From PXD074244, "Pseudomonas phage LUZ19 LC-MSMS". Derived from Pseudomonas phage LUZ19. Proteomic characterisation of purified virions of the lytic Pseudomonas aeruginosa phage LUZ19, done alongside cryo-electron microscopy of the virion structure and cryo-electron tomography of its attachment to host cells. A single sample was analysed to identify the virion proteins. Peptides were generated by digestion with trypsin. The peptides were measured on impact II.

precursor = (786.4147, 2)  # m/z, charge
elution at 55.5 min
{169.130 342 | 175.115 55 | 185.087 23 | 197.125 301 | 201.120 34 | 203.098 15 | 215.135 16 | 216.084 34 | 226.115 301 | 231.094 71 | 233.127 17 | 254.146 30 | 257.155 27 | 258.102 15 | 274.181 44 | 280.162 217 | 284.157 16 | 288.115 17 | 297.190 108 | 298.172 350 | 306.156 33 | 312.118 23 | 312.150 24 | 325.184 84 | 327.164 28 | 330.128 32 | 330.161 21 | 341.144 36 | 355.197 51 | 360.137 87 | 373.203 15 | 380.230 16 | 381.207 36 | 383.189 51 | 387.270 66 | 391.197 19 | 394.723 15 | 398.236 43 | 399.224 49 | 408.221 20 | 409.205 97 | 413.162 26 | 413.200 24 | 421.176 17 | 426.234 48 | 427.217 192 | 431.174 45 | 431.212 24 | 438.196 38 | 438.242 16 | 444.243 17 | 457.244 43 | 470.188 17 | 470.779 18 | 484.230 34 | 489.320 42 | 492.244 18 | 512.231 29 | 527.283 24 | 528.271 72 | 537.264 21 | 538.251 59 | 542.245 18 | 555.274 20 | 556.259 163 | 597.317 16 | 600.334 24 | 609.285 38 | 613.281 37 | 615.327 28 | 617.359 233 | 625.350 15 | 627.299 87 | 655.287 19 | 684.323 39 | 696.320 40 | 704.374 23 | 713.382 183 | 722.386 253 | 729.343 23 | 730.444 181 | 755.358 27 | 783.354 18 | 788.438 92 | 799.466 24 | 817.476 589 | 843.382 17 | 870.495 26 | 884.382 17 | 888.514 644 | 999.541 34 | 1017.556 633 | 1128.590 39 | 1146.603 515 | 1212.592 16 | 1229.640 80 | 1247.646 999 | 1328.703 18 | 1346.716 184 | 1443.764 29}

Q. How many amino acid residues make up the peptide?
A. The peptide has 15 residues.

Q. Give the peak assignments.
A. 387.270 y3 +IVR, 617.359 y5 +ET, 730.444 y6 +L, 817.476 y7 +S, 888.514 y8 +A, 1017.556 y9 +E, 1146.603 y10 +E, 1247.646 y11 +T, 1346.716 y12 +V, 1443.764 y13 +P, 722.386 y13++, 226.115 b3 +GAP, 325.184 b4 +V, 426.234 b5 +T, 555.274 b6 +E, 684.323 b7 +E, 755.358 b8 +A, 600.334 y5-NH3, 799.466 y7-H2O, 870.495 y8-H2O, 999.541 y9-H2O, 1128.590 y10-H2O, 1229.640 y11-H2O, 615.327 y11-H2O++, 1328.703 y12-H2O, 713.382 y13-H2O++, 408.221 b5-H2O, 537.264 b6-H2O, 297.190 a4, 398.236 a5, 527.283 a6, 312.118 internal-EEA-H2O, 330.128 internal-EEA, 360.137 internal-TEE, 427.217 internal-PVTE, 431.174 internal-TEEA, 431.212 internal-SLET, 556.259 internal-PVTEE, 627.299 internal-PVTEEA

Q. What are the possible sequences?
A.
#1 GAPVTEEASLETIVR (confident)

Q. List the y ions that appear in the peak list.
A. y3, y5, y6, y7, y8, y9, y10, y11, y12 and y13.